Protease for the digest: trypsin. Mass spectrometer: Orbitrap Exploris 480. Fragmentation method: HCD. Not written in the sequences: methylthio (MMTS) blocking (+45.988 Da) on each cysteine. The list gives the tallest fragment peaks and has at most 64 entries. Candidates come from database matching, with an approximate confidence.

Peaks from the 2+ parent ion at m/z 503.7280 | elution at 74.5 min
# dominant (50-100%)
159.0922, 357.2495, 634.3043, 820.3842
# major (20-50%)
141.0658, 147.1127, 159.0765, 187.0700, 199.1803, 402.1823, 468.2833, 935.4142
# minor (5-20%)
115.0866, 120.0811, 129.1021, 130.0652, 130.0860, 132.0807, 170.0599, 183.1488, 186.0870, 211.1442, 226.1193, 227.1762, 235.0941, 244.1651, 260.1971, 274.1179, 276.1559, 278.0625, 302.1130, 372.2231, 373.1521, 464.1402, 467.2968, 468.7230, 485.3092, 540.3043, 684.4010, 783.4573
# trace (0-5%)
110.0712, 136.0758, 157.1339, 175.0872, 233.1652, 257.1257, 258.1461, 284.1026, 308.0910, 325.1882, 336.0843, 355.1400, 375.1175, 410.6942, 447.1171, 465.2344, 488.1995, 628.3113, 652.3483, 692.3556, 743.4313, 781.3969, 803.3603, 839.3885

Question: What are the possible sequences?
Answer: ADWCQPLK (firm, 99%)

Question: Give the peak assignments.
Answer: 147.1127 y1; 260.1971 y2; 357.2495 y3; 485.3092 y4; 634.3043 y5; 820.3842 y6; 410.6942 y6²⁺; 935.4142 y7; 187.0700 b2; 373.1521 b3; 129.1021 y1-H2O; 130.0860 y1-NH3; 467.2968 y4-H2O; 468.2833 y4-NH3; 803.3603 y6-NH3; 402.1823 y6-NH3²⁺; 355.1400 b3-H2O; 159.0765 a2; 183.1488 int PL-CO; 211.1442 int PL; 226.1193 int QP; 274.1179 int DW-CO; 278.0625 int CQ; 302.1130 int DW; 308.0910 int WC-CO; 336.0843 int WC; 375.1175 int CQP; 464.1402 int WCQ; 488.1995 int CQPL; 159.0922 W immonium

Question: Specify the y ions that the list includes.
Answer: y1, y2, y3, y4, y5, y6 and y7.

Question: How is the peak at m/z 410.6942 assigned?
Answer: The ion at m/z 410.6942 is y6²⁺, corresponding to the last 6 residues (WCQPLK), charge 2+.

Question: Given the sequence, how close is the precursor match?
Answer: The m/z should be 503.7279 in theory, so the error is +0.2 ppm.